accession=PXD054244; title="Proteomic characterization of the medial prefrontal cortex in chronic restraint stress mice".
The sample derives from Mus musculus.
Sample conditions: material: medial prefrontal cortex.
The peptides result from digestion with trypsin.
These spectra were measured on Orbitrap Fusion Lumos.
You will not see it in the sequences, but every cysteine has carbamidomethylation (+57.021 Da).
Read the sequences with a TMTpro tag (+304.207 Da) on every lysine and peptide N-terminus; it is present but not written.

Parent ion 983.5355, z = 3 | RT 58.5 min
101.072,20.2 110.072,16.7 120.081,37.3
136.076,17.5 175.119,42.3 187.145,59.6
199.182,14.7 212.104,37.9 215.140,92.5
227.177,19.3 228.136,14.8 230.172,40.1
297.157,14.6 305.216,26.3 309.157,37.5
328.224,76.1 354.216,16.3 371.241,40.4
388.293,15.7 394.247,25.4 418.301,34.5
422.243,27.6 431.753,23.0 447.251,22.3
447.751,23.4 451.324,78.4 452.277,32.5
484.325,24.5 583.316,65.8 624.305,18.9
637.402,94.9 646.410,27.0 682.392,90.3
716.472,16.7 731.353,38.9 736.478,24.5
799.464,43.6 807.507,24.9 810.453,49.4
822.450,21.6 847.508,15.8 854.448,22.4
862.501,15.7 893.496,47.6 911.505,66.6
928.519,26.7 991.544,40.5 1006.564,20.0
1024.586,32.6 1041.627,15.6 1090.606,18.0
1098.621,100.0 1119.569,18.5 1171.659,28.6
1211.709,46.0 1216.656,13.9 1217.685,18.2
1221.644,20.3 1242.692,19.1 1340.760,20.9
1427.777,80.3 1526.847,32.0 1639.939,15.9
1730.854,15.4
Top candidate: FMVQTIFAPPNISDM(ox)EAVWK
Match confidence: strong
Chemical formula: C124[13C]14H212N26[15N]4O36S2
Theoretical neutral mass: 2947.5473 Da
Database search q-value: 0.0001
From protein: Vesicle-associated membrane protein-associated protein A (Vapa, Q9WV55)
Position in protein: 95-114
Taxon: Mus musculus
Precursor neutral mass: 2947.585 Da
Labelled peaks:
101.072,20.2[imm(Q)] 110.072,16.7[n/a] 120.081,37.3[imm(F)]
136.076,17.5[n/a] 175.119,42.3[n/a] 187.145,59.6[n/a]
199.182,14.7[n/a] 212.104,37.9[n/a] 215.140,92.5[n/a]
227.177,19.3[n/a] 228.136,14.8[n/a] 230.172,40.1[n/a]
297.157,14.6[n/a] 305.216,26.3[intact tag] 309.157,37.5[int. PPN]
328.224,76.1[n/a] 354.216,16.3[n/a] 371.241,40.4[n/a]
388.293,15.7[n/a] 394.247,25.4[n/a] 418.301,34.5[n/a]
422.243,27.6[int. PPNI] 431.753,23.0[n/a] 447.251,22.3[n/a]
447.751,23.4[n/a] 451.324,78.4[y1] 452.277,32.5[b1]
484.325,24.5[n/a] 583.316,65.8[b2] 624.305,18.9[int. PPNISD]
637.402,94.9[y2] 646.410,27.0[n/a] 682.392,90.3[b3]
716.472,16.7[n/a] 731.353,38.9[n/a] 736.478,24.5[y3]
799.464,43.6[n/a] 807.507,24.9[y4] 810.453,49.4[b4]
822.450,21.6[n/a] 847.508,15.8[n/a] 854.448,22.4[n/a]
862.501,15.7[n/a] 893.496,47.6[b5-H2O] 911.505,66.6[b5]
928.519,26.7[n/a] 991.544,40.5[n/a] 1006.564,20.0[b6-H2O]
1024.586,32.6[b6] 1041.627,15.6[n/a] 1090.606,18.0[n/a]
1098.621,100.0[n/a] 1119.569,18.5[n/a] 1171.659,28.6[b7]
1211.709,46.0[n/a] 1216.656,13.9[n/a] 1217.685,18.2[n/a]
1221.644,20.3[y8-CH4SO] 1242.692,19.1[b8] 1340.760,20.9[n/a]
1427.777,80.3[n/a] 1526.847,32.0[n/a] 1639.939,15.9[n/a]
1730.854,15.4[n/a]